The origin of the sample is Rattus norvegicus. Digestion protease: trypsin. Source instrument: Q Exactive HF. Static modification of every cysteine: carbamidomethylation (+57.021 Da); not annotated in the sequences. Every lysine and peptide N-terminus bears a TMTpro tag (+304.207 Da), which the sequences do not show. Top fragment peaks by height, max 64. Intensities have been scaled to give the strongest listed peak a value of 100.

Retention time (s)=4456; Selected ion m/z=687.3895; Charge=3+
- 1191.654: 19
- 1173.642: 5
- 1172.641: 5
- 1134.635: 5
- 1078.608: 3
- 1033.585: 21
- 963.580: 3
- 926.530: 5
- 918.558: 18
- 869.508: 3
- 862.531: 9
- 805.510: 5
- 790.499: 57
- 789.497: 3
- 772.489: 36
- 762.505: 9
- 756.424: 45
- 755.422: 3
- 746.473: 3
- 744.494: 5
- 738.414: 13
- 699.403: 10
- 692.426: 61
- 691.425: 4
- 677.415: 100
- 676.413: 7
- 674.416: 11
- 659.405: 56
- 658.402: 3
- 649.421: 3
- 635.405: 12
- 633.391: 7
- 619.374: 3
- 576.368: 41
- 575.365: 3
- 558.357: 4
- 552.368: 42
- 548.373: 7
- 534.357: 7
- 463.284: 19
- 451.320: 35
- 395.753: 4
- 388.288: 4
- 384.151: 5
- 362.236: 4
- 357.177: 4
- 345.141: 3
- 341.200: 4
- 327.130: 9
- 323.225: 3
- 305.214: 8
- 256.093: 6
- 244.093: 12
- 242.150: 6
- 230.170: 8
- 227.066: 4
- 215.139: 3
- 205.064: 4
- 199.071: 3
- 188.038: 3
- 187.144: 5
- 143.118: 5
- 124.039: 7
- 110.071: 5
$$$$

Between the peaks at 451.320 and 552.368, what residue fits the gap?
The difference is 101.048, which corresponds to threonine (T), residue mass 101.048.

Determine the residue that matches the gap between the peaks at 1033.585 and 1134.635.
The difference is 101.050, which corresponds to threonine (T), residue mass 101.048.

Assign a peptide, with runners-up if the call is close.
GTITIQDTGIGM(+15.99)TK [near certain]

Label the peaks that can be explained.
y1: 451.320
y2: 552.368
y3: 699.403
y4: 756.424
y5: 869.508
y6: 926.530
b1: 362.236
b2: 463.284
b3: 576.368
b4: 677.415
b5: 790.499
b6: 918.558
b7: 1033.585
b8: 1134.635
b9: 1191.654
y2-H2O: 534.357
y3-CH4SO: 635.405
y3-H2O(2+): 341.200
y4-CH4SO: 692.426
y4-H2O: 738.414
y5-CH4SO: 805.510
y6-CH4SO: 862.531
y7-CH4SO: 963.580
y8-CH4SO: 1078.608
b3-H2O: 558.357
b4-H2O: 659.405
b5-H2O: 772.489
b9-H2O: 1173.642
a3: 548.373
a4: 649.421
a5: 762.505
int(TI-CO): 187.144
int(GM(+15.99)): 205.064
int(TI): 215.139
int(IQ): 242.150
int(QD): 244.093
int(QDT-H2O): 327.130
int(QDT): 345.141
int(IQD): 357.177
tag ion: 305.214

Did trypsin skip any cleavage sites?
Zero.